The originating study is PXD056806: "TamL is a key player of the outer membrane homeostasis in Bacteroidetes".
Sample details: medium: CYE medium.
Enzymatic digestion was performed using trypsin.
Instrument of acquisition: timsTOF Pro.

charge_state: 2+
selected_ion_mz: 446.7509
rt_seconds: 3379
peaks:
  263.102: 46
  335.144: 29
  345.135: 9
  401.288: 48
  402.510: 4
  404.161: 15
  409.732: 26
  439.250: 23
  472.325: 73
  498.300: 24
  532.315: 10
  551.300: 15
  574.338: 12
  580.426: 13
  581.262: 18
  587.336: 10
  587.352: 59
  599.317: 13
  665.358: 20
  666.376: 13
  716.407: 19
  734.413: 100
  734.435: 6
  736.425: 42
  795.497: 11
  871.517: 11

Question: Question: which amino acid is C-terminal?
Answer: The residue is arginine (R).

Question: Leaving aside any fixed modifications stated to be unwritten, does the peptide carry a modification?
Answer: No, none to report.

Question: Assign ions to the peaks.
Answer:
internal FD 263.102
y3 401.288
y4 472.325
y5 587.352
y6-H2O 716.407
y6 734.413

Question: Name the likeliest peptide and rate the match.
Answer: SAFDAIIR
Chance of being right: 99%

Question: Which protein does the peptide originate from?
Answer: Succinate dehydrogenase / fumarate reductase iron-sulfur subunit (SAMN05444388_104259, A0A1M6UT79), residues 118 to 125.